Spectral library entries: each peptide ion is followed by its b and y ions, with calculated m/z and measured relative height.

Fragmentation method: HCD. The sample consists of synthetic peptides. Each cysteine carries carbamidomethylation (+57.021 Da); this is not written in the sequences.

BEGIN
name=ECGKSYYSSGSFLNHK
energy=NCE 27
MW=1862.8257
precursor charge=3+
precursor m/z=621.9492
m/z | Rel. Int. [%] | Annotation
147.113 | 35 | y1
284.172 | 21 | y2
290.081 | 26 | b2
329.687 | 15 | y5++
373.203 | 24 | y6++
398.215 | 24 | y3
401.714 | 38 | y7++
445.230 | 53 | y8++
488.746 | 35 | y9++
511.299 | 47 | y4
570.278 | 9 | y10++
651.809 | 6 | y11++
658.367 | 44 | y5
695.325 | 15 | y12++
725.292 | 12 | b6
733.816 | 6 | b13++
745.399 | 38 | y6
787.884 | 68 | y14++
802.421 | 100 | y7
867.899 | 12 | y15++
888.356 | 9 | b7
889.453 | 71 | y8
975.388 | 12 | b8
976.485 | 62 | y9
END

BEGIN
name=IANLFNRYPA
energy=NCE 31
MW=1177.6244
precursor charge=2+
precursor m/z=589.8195
m/z | Rel. Int. [%] | Annotation
185.128 | 27 | b2
187.108 | 54 | y2
299.171 | 41 | b3
412.255 | 5 | b4
620.315 | 39 | y5
767.383 | 100 | y6
829.468 | 22 | b7
880.468 | 36 | y7
992.531 | 18 | b8
994.510 | 68 | y8
1065.548 | 37 | y9
END

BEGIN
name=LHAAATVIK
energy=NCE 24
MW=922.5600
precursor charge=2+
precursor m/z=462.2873
m/z | Rel. Int. [%] | Annotation
147.113 | 13 | y1
251.150 | 72 | b2
260.197 | 7 | y2
322.187 | 14 | b3
359.265 | 1 | y3
393.224 | 2 | b4
405.745 | 93 | y8++
460.313 | 2 | y4
464.262 | 2 | b5
531.350 | 3 | y5
565.309 | 4 | b6
602.387 | 17 | y6
664.378 | 10 | b7
673.424 | 100 | y7
777.462 | 5 | b8
810.483 | 3 | y8
END

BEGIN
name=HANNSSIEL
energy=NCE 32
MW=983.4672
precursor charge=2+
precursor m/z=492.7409
m/z | Rel. Int. [%] | Annotation
132.102 | 91 | y1
209.103 | 24 | b2
261.145 | 18 | y2
262.614 | 11 | b5++
323.146 | 11 | b3
374.229 | 9 | y3
437.189 | 25 | b4
524.221 | 27 | b5
611.253 | 100 | b6
724.337 | 51 | b7
853.380 | 44 | b8
END

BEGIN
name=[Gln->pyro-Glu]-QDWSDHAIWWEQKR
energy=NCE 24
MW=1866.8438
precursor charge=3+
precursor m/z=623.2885
m/z | Rel. Int. [%] | Annotation
175.119 | 17 | y1
216.140 | 8 | y3++
227.066 | 5 | b2
280.661 | 10 | y4++
303.214 | 9 | y2
373.701 | 53 | y5++
413.146 | 20 | b3
431.272 | 37 | y3
466.741 | 76 | y6++
500.178 | 6 | b4
523.283 | 14 | y7++
558.801 | 30 | y8++
560.315 | 85 | y4
561.736 | 13 | b9++
627.331 | 64 | y9++
684.844 | 58 | y10++
728.360 | 93 | y11++
746.394 | 90 | y5
752.263 | 12 | b6
821.400 | 9 | y12++
823.301 | 33 | b7
932.474 | 30 | y6
936.385 | 100 | b8
1122.464 | 41 | b9
1308.543 | 9 | b10
END

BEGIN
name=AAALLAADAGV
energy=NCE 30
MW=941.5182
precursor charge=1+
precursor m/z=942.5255
m/z | Rel. Int. [%] | Annotation
143.081 | 6 | b2
175.108 | 3 | y2
214.119 | 50 | b3
246.145 | 4 | y3
327.203 | 100 | b4
361.172 | 3 | y4
432.209 | 2 | y5
440.287 | 67 | b5
503.246 | 6 | y6
511.324 | 67 | b6
582.361 | 14 | b7
616.330 | 6 | y7
697.388 | 28 | b8
768.425 | 3 | b9
825.446 | 3 | b10
END

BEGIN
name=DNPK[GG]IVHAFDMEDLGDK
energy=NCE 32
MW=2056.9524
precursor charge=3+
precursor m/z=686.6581
m/z | Rel. Int. [%] | Annotation
147.113 | 24 | y1
230.077 | 38 | b2
262.140 | 12 | y2
319.161 | 33 | y3
432.245 | 57 | y4
535.229 | 3 | y9++
547.272 | 20 | y5
639.277 | 26 | y11++
676.315 | 17 | y6
688.811 | 7 | y12++
745.353 | 12 | y13++
807.355 | 34 | y7
866.422 | 26 | y14++
914.949 | 100 | y15++
922.382 | 48 | y8
1069.451 | 53 | y9
1140.488 | 48 | y10
1277.547 | 19 | y11
1376.615 | 14 | y12
1489.699 | 7 | y13
END

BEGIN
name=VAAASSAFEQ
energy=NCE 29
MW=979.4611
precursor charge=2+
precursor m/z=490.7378
m/z | Rel. Int. [%] | Annotation
147.076 | 100 | y1
171.113 | 19 | b2
242.150 | 14 | b3
276.119 | 11 | y2
313.187 | 5 | b4
400.219 | 3 | b5
423.187 | 7 | y3
487.251 | 4 | b6
494.225 | 2 | y4
558.288 | 9 | b7
668.289 | 1 | y6
705.357 | 4 | b8
834.399 | 1 | b9
881.400 | 3 | y9
END

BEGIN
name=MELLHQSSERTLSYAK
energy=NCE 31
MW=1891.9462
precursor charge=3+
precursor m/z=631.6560
m/z | Rel. Int. [%] | Annotation
147.113 | 39 | y1
218.150 | 17 | y2
261.090 | 77 | b2
374.174 | 37 | b3
381.213 | 4 | y3
468.245 | 6 | y4
487.258 | 3 | b4
527.780 | 3 | y9++
571.296 | 10 | y10++
606.296 | 3 | b10++
624.317 | 6 | b5
635.325 | 39 | y11++
656.819 | 4 | b11++
703.855 | 100 | y12++
713.361 | 5 | b12++
752.376 | 4 | b6
756.877 | 20 | b13++
760.397 | 48 | y13++
816.939 | 40 | y14++
838.409 | 10 | b14++
839.408 | 2 | b7
873.928 | 11 | b15++
881.460 | 21 | y15++
1054.553 | 2 | y9
1141.585 | 15 | y10
1269.643 | 10 | y11
END

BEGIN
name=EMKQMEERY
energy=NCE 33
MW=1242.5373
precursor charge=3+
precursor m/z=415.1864
m/z | Rel. Int. [%] | Annotation
182.081 | 43 | y1
261.090 | 3 | b2
338.182 | 34 | y2
467.225 | 100 | y3
492.234 | 6 | y7++
596.267 | 100 | y4
727.308 | 25 | y5
855.367 | 16 | y6
END

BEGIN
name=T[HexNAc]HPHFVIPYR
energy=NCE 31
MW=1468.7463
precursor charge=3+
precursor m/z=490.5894
m/z | Rel. Int. [%] | Annotation
175.119 | 5 | y1
412.190 | 1 | b5++
435.235 | 19 | y3
466.261 | 22 | y7++
514.787 | 82 | y8++
548.319 | 10 | y4
583.317 | 3 | y9++
647.388 | 16 | y5
794.456 | 39 | y6
931.515 | 10 | y7
1028.568 | 100 | y8
END